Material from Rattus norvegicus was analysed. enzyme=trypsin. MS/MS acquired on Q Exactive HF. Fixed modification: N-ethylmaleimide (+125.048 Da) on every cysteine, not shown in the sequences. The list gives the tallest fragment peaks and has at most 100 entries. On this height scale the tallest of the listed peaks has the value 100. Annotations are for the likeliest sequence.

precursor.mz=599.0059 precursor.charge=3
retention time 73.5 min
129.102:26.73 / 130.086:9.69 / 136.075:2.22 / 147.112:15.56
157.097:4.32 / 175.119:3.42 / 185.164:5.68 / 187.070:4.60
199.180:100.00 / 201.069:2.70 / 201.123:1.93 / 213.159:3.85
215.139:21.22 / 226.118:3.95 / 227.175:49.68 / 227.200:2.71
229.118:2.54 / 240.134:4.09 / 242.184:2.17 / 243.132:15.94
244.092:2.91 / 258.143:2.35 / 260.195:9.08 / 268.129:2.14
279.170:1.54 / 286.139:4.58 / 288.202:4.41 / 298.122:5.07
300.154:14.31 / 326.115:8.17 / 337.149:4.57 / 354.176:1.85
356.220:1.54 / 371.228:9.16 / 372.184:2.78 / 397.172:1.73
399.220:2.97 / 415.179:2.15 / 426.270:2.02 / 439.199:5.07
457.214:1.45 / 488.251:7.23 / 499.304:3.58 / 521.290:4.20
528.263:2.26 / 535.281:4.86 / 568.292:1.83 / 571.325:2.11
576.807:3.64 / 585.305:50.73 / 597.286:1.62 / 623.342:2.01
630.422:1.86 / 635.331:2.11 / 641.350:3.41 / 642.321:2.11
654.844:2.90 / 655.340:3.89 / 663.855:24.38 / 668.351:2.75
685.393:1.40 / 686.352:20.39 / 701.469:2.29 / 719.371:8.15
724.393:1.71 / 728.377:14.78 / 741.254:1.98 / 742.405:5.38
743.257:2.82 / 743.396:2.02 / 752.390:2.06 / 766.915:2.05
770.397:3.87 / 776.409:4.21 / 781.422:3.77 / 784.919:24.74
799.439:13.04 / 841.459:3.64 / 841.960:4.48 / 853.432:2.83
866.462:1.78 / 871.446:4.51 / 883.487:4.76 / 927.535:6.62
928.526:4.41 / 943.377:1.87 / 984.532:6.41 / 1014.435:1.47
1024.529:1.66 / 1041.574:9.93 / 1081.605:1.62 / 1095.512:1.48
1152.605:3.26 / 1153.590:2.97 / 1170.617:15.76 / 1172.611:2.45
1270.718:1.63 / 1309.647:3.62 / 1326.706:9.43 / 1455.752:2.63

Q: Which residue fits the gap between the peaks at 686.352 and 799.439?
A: That is a gap of 113.087, so it matches leucine or isoleucine (L/I) (residue mass 113.084).

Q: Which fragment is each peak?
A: 147.112 = y1 +K | 260.195 = y2 +L | 488.251 = y3 +C | 585.305 = y4 +P | 686.352 = y5 +T | 799.439 = y6 +L | 927.535 = y7 +K | 1041.574 = y8 +N | 521.290 = y8++ | 1170.617 = y9 +E | 1326.706 = y11 +GV | 663.855 = y11++ | 1455.752 = y12 +E | 728.377 = y12++ | 784.919 = y13++ +L | 841.459 = y14++ +L | 227.175 = b2 +LL | 129.102 = y1-H2O | 130.086 = y1-NH3 | 242.184 = y2-H2O | 781.422 = y6-H2O | 1152.605 = y9-H2O | 1153.590 = y9-NH3 | 576.807 = y9-H2O++ | 654.844 = y11-H2O++ | 655.340 = y11-NH3++ | 719.371 = y12-H2O++ | 776.409 = y13-NH3++ | 199.180 = a2 | 157.097 = internal GV | 187.070 = internal EG | 201.123 = internal VE-CO | 215.139 = internal LT | 229.118 = internal VE | 243.132 = internal LE | 244.092 = internal EN | 268.129 = internal EGV-H2O | 286.139 = internal EGV | 298.122 = internal PC-CO | 300.154 = internal LEG | 326.115 = internal PC | 354.176 = internal ENK-H2O | 356.220 = internal LLE | 372.184 = internal ENK | 399.220 = internal LEGV | 415.179 = internal EGVE | 439.199 = internal PCL | 841.960 = y14++ M+1

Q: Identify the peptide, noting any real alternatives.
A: LLLEGVENKLTPCLK
ID confidence: 0.99

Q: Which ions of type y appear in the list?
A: y1, y2, y3, y4, y5, y6, y7, y8, y9, y11, y12, y13 and y14.

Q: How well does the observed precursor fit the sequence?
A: theoretical_mz=599.0060; error=-0.1 ppm.

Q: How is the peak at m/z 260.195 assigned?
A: The ion observed at m/z 260.195 is y2. It represents the last 2 residues (LK), charge 1+.